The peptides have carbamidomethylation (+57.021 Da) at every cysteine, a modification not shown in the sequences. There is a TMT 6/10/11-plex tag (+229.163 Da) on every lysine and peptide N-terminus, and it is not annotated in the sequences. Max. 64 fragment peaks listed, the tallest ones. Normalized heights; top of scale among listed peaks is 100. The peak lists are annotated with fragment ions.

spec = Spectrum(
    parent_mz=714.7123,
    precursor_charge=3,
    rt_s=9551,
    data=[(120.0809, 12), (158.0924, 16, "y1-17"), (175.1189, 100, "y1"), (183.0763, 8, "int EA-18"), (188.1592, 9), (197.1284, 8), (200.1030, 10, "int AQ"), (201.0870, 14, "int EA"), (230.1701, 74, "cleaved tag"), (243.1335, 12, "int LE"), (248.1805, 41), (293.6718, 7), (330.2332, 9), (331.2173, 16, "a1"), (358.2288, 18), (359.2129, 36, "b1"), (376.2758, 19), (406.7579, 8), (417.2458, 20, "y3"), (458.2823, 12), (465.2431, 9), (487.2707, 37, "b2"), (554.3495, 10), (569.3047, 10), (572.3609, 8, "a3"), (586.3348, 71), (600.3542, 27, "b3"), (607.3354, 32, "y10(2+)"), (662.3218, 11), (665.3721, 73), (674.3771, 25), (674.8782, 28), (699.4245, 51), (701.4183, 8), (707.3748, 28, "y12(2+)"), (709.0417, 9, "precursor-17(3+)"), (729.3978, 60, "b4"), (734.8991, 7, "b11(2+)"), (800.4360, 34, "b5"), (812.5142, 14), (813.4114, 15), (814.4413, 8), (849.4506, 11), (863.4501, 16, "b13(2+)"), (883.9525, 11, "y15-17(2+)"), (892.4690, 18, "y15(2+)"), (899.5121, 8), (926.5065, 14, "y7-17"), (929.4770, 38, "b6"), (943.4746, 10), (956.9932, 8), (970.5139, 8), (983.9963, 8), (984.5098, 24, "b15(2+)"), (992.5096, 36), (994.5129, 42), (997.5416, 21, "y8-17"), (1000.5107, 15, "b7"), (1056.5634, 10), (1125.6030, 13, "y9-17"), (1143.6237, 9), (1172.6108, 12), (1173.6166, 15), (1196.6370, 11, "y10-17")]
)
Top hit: EQLEAEAQALRQELER (prob. 90%)
Modifications: only the fixed ones
Calculated mass: 2141.1279 Da
Precursor error: -6.0 ppm
Protein match: Pre-B-cell leukemia transcription factor-interacting protein 1 (PBXIP1, Q96AQ6)
Location: 385-400
Observed mass: 2141.115 Da
Residues whose order the peaks leave open: Q8-R11, Q12-E13, L14-E15

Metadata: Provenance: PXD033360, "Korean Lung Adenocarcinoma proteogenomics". The sample analysed here came from Homo sapiens. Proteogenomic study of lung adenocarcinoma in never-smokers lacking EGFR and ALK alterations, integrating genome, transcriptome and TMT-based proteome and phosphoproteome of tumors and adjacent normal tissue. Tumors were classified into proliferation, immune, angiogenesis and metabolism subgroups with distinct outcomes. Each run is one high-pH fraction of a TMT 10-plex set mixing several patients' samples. Experimental condition: material: lung tissue; clinical group: never-smoker lung adenocarcinoma without EGFR or ALK alteration; extract: tryptic peptides, high-pH reversed-phase fraction, global proteome; fraction: 14. Enzymatic digestion was performed using trypsin. Tandem mass spectra were obtained on Q Exactive by means of HCD fragmentation.